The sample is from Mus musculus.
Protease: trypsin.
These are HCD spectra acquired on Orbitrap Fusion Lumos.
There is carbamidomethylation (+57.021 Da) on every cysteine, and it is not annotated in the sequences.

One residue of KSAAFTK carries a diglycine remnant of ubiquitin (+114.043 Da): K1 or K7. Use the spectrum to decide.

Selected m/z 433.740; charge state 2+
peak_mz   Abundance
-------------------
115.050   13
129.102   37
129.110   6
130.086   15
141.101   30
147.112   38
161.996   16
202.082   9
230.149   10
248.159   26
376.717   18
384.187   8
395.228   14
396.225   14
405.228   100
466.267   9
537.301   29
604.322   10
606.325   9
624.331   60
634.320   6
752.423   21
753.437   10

What is seen for y1 at 147.112, y5 at 537.301 and y6 at 624.331 fits K1 and does not fit K7. It sits on K1: K(gg)SAAFTK.

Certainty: 99%
Annotation: 147.112 y1; 248.159 y2; 395.228 y3; 466.267 y4; 537.301 y5; 624.331 y6; 129.102 y1-H2O; 130.086 y1-NH3; 230.149 y2-H2O; 606.325 y6-H2O; 384.187 b3-NH3